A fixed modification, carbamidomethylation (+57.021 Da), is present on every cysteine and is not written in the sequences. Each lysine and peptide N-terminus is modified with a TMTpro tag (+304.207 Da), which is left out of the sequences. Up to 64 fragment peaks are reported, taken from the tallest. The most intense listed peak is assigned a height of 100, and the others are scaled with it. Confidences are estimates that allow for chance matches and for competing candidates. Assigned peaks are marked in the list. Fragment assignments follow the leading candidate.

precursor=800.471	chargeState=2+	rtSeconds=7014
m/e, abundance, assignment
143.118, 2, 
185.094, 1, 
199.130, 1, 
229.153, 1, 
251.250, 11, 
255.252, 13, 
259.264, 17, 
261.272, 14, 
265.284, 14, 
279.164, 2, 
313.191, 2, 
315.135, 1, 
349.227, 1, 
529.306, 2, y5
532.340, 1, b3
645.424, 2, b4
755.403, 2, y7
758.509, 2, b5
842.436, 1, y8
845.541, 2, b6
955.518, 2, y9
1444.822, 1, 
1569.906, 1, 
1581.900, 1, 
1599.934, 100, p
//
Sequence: GGLIISPEGLSPR
Est. probability: 90%
Chemical formula: C65[13C]7H123N17[15N]2O21
Theoretical neutral mass: 1598.9316 Da
Intensity explained: 57%
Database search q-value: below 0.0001
Order taken from the database: G1-L3, P7-E8, G9-R13

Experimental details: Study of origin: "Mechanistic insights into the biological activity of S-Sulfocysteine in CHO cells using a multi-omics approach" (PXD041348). The analysed material came from Cricetulus griseus. Experimental condition: run type: fraction series; strain: CHO-K1 GS; material: cells; extract: tryptic peptides, high pH reversed-phase fraction; fraction: fraction 3. The enzyme used for digestion was trypsin. Instrument for these spectra: timsTOF Pro.